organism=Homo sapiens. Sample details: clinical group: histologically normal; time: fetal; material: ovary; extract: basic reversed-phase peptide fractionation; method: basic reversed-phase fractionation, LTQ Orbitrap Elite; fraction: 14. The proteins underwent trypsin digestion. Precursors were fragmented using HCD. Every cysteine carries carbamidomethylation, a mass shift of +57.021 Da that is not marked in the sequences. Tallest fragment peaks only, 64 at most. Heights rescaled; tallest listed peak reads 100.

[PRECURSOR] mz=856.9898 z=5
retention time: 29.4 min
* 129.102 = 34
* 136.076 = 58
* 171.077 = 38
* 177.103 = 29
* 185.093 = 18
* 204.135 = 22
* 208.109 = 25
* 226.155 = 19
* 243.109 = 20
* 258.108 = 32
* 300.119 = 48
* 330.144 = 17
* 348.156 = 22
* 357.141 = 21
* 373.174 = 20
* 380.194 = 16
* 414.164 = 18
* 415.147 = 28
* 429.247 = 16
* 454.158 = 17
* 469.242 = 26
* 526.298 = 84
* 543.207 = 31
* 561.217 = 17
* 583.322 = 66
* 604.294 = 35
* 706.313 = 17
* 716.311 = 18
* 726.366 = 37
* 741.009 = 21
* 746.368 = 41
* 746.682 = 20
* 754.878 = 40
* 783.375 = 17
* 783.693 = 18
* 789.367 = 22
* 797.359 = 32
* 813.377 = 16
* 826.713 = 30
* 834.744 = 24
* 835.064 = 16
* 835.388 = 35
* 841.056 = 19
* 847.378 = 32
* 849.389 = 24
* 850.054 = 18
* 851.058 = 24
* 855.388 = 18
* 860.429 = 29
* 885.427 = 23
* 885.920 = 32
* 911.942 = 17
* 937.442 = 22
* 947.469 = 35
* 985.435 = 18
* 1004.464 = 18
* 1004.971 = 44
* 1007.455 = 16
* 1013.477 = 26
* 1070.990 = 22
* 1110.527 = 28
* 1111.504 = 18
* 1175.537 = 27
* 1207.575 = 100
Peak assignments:
| m/z | ion |
|---|---|
| 204.135 | y2 +GK |
| 429.247 | y4 +PQ |
| 526.298 | y5 +P |
| 583.322 | y6 +G |
| 860.429 | y8 +NY |
| 947.469 | y9 +S |
| 1110.527 | y10 +Y |
| 1207.575 | y11 +P |
| 604.294 | y11^2+ |
| 746.682 | b21^3+ |
| 789.367 | b22^3+ +Q |
| 129.102 | y1-H2O |
| 208.109 | b2-H2O |
| 716.311 | b7-NH3 |
| 243.109 | int GGQ |
| 330.144 | int NQS |
| 348.156 | int PSY |
| 380.194 | int GPPQ |
| 136.076 | imm Y |
Peptide candidates:
* QPHGGQQKPSYGSGYQSHQGQQQSYNQSPYSNYGPPQGK with an M+1 precursor, likely